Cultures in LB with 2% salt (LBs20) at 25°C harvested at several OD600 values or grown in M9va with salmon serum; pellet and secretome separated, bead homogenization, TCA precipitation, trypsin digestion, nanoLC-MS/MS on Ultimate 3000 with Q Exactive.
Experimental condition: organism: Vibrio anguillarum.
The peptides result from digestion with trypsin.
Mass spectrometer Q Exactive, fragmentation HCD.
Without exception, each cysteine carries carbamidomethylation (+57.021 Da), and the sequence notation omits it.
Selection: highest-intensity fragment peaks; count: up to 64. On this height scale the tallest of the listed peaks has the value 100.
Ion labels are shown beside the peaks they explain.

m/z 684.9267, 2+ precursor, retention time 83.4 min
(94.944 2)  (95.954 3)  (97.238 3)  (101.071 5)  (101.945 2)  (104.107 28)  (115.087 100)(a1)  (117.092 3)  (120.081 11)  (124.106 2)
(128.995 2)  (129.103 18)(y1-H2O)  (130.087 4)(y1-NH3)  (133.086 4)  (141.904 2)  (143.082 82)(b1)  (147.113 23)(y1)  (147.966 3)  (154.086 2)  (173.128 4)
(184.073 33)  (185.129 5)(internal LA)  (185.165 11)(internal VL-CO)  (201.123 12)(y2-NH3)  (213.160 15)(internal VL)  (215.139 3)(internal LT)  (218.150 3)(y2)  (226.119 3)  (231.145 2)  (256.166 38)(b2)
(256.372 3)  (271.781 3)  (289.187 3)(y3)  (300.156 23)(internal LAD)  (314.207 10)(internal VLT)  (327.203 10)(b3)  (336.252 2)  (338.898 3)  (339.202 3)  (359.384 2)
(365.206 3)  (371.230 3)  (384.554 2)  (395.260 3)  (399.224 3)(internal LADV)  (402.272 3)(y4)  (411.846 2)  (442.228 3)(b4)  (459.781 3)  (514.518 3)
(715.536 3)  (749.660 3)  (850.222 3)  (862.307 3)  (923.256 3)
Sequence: [+43.0058]-VLADVLTIVIAAK (0.90)
Mods: carbamylation on the N-terminus; Mass error: +0.0 ppm; Bond coverage: 8 of 12; Stretches of unproven order: V5-V9